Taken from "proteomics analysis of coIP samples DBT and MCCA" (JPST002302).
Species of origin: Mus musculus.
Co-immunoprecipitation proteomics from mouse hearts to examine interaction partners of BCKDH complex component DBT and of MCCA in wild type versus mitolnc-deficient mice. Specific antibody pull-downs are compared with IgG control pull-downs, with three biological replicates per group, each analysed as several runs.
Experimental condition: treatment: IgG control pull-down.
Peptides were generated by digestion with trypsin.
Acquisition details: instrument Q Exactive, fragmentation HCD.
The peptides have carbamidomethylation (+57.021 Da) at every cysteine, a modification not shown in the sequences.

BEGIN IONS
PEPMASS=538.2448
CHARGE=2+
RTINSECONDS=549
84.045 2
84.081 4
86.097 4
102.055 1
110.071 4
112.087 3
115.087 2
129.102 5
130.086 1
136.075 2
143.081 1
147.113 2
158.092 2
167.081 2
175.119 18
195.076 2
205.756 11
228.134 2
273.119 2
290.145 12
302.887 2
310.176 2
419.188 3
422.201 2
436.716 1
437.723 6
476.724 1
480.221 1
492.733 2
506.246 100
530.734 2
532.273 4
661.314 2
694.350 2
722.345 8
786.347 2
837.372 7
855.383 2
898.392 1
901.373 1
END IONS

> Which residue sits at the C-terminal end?
R (arginine).

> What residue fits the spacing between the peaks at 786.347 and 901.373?
The observed gap, 115.026, agrees with the residue mass of aspartate (D), 115.027.

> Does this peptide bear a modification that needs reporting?
Yes (cyclisation to pyroglutamate on the N-terminus and oxidation on M2).

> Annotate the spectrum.
175.119 y1 +R, 290.145 y2 +D, 419.188 y3 +E, 532.273 y4 +L, 661.314 y5 +E, 786.347 b6, 901.373 b7 +D, 158.092 y1-NH3, 273.119 y2-NH3, 195.076 b2-CH4SO, 480.221 b4-CH4SO, 722.345 b6-CH4SO, 837.372 b7-CH4SO, 84.045 a1, 506.246 precursor-CH4SO++, 86.097 Imm-L/I, 102.055 Imm-E, 112.087 Imm-R-NH3

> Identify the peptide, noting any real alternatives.
[-17.0265]-QM[+15.9949]RELEDR - almost certain, 99%

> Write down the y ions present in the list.
y1, y2, y3, y4 and y5.